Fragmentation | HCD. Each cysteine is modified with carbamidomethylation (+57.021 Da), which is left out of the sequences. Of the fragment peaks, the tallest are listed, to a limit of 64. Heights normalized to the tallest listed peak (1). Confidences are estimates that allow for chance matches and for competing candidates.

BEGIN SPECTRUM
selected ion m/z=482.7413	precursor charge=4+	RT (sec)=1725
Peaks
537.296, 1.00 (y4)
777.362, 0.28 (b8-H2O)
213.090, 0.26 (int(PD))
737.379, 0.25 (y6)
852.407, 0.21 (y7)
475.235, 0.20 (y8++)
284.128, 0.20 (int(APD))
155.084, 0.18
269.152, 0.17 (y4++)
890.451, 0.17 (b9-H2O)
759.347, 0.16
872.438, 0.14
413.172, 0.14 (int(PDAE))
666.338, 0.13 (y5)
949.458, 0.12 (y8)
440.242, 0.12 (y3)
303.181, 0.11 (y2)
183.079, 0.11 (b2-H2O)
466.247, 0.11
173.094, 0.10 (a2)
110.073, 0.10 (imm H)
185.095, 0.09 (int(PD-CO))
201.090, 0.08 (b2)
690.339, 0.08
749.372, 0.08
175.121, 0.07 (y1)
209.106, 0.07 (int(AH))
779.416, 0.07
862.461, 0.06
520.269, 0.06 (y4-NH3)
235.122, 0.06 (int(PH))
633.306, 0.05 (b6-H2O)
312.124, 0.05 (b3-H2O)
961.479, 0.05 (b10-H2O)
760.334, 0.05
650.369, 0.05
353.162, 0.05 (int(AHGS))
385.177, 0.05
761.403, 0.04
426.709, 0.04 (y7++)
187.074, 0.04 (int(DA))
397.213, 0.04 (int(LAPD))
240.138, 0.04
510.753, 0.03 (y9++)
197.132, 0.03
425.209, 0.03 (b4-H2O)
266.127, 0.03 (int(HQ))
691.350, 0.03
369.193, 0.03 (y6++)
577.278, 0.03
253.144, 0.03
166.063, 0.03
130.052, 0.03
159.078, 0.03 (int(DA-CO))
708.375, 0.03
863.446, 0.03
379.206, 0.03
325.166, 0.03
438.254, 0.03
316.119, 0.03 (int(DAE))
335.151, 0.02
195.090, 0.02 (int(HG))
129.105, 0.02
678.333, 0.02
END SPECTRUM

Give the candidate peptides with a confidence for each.
EAEIAHGSLAPDAEPHQR [very high, 99%]

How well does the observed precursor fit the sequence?
The calculated m/z equals 482.7369; accordingly, the error equals +9.2 ppm.

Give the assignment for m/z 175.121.
The peak at m/z 175.121 is assigned to y1, which represents the last residue (R), charge 1+.

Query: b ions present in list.
b2.

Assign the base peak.
The peak at m/z 537.296 is y4: the last 4 residues (PHQR), charge 1+.